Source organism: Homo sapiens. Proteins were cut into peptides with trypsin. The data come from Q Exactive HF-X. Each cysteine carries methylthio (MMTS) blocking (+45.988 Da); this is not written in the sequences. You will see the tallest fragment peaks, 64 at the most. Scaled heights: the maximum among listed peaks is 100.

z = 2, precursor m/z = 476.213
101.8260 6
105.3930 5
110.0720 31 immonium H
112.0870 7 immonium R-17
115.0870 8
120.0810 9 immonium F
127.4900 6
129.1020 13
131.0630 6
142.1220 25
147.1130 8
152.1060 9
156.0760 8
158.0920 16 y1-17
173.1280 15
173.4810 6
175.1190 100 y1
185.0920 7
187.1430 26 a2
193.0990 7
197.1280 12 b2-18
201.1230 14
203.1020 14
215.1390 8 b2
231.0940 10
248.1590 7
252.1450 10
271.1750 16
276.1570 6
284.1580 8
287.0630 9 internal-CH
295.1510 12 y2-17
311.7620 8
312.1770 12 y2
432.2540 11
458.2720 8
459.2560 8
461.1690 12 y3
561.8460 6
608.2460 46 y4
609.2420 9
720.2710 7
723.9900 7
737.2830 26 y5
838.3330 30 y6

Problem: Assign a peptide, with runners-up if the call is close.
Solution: {"ITEFCHR": 0.99}

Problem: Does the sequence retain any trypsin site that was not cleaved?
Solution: No missed sites.

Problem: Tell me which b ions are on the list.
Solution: b2.

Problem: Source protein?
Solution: Protein disulfide-isomerase (P4HB, P07237), residues 339 to 345.